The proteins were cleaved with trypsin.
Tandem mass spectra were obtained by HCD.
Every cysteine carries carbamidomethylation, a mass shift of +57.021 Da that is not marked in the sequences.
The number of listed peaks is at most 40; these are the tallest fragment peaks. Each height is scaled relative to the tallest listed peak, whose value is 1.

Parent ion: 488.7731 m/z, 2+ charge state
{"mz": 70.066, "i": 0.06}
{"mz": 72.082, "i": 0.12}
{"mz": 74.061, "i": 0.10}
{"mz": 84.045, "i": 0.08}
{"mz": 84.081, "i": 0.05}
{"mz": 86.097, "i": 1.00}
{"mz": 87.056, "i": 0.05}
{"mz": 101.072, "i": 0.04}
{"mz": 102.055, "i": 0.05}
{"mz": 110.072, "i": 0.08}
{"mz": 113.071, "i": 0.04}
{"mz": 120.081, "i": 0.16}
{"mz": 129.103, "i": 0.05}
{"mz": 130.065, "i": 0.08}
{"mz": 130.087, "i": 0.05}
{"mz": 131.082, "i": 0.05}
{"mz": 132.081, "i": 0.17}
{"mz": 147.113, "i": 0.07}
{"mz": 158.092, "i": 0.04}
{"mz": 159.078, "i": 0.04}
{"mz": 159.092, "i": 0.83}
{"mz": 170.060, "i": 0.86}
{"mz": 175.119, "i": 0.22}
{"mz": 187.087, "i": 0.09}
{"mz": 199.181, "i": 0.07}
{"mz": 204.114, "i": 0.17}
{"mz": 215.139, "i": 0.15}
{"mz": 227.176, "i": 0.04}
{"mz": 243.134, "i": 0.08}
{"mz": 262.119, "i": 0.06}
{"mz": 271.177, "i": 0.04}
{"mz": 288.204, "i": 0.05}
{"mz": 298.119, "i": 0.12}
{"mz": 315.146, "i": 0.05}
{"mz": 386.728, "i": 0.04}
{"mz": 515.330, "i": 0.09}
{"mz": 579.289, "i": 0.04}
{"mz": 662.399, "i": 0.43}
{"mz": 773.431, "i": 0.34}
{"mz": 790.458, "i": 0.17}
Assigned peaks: [(84.045, "Imm-Q-NH3"), (86.097, "Imm-L/I"), (87.056, "Imm-N"), (101.072, "Imm-Q"), (120.081, "Imm-F"), (158.092, "y1-NH3+"), (159.092, "Imm-W"), (175.119, "y1+"), (199.181, "LL-CO internal"), (227.176, "LL internal"), (262.119, "FN internal"), (271.177, "y2-NH3+"), (288.204, "y2+"), (298.119, "b2-NH3+"), (315.146, "b2+"), (515.330, "y4+"), (662.399, "y5+"), (773.431, "y6-NH3+"), (790.458, "y6+")]
Putative peptide: WQFNLLR [99%]
Modifications: none
Formula: C47H69N13O10
Theoretical neutral mass: 975.5290 Da
Error: +2.7 ppm
Explained intensity: 61%
Bond coverage: 5 of 6
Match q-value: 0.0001
Measured neutral mass: 975.532 Da
Stretches of unproven order: N4-L5